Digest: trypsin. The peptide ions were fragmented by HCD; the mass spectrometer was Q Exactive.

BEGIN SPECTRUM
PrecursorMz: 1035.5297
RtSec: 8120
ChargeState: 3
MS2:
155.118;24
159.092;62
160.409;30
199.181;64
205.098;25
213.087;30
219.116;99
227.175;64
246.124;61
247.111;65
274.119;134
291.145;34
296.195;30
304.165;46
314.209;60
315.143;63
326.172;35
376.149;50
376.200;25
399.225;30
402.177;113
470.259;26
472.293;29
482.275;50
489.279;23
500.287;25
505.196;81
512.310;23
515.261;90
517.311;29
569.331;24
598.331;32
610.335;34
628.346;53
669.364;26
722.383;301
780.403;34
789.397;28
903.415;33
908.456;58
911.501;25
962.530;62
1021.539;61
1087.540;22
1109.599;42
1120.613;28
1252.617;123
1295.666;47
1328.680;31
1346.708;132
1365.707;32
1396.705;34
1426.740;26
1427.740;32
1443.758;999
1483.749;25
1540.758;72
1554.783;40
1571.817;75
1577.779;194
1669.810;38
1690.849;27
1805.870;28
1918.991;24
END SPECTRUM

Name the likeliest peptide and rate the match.
M[Oxidation]VEEIGVELAVLDLPDLPEDELAHSVQK
How sure: 99%

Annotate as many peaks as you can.
219.116 is a2, 247.111 is b2, 326.172 is DLP internal, 376.149 is b3, 399.225 is EIGV internal, 505.196 is b4, 598.331 is y5, 669.364 is y6, 780.403 is y14-H2O++, 789.397 is y14++, 903.415 is b8, 911.501 is y8, 1087.540 is b10, 1252.617 is y11, 1365.707 is y12, 1396.705 is b13-H2O, 1577.779 is y14, 1690.849 is y15, 1805.870 is y16, 1918.991 is y17

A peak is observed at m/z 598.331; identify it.
m/z 598.331 is identified as y5, representing the last 5 residues (HSVQK), charge 1+.

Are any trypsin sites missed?
The peptide contains none.

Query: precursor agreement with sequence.
Calculation gives m/z 1035.5284, hence an error of +1.2 ppm.

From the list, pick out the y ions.
y5, y6, y8, y11, y12, y14, y15, y16 and y17.